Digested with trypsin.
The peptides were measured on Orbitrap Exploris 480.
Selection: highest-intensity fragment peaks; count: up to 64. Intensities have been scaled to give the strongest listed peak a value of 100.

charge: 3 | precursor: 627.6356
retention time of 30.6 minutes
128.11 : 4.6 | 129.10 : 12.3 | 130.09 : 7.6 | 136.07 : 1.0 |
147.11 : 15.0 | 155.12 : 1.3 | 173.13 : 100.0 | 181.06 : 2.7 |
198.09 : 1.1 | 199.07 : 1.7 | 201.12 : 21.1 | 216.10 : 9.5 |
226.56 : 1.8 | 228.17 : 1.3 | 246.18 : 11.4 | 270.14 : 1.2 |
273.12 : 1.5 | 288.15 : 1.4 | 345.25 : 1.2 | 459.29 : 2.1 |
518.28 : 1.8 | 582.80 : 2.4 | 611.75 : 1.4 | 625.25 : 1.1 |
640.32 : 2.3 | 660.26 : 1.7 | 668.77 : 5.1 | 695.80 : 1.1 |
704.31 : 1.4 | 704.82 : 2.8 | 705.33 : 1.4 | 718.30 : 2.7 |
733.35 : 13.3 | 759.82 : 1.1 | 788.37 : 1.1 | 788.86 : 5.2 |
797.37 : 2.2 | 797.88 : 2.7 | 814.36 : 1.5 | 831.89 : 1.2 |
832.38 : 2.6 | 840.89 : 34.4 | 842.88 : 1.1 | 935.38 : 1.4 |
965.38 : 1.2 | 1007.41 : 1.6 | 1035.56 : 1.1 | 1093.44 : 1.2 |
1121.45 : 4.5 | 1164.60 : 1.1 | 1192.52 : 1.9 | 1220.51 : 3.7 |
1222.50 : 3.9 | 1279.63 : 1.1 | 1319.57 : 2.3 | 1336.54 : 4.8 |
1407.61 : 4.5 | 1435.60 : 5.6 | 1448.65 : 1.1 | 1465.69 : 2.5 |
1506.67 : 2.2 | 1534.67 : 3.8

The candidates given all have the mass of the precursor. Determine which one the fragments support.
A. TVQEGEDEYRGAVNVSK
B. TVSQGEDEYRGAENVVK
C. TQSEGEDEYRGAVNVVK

B: TVSQGEDEYRGAENVVK. Totals of matched b and y ions: 3 for A, 17 for B and 5 for C.

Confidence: 99%
Assignments:
mz,ion
129.10,y1-H2O
130.09,y1-NH3
136.07,imm. Y
147.11,y1
173.13,y3++
198.09,internal-SQ-H2O
201.12,b2
216.10,internal-SQ
228.17,y2-H2O
246.18,y2
270.14,b3-H2O
273.12,internal-SQG
288.15,b3
345.25,y3
459.29,y4
518.28,y9++
582.80,y10++
640.32,y11++
733.35,y13++
759.82,b14-H2O++
788.37,y14-H2O++
788.86,y14-NH3++
797.37,y14++
797.88,y14++ isotope
831.89,y15-H2O++
832.38,y15-NH3++
840.89,y15++
1035.56,y9
1164.60,y10
1279.63,y11
1448.65,y13-NH3
1465.69,y13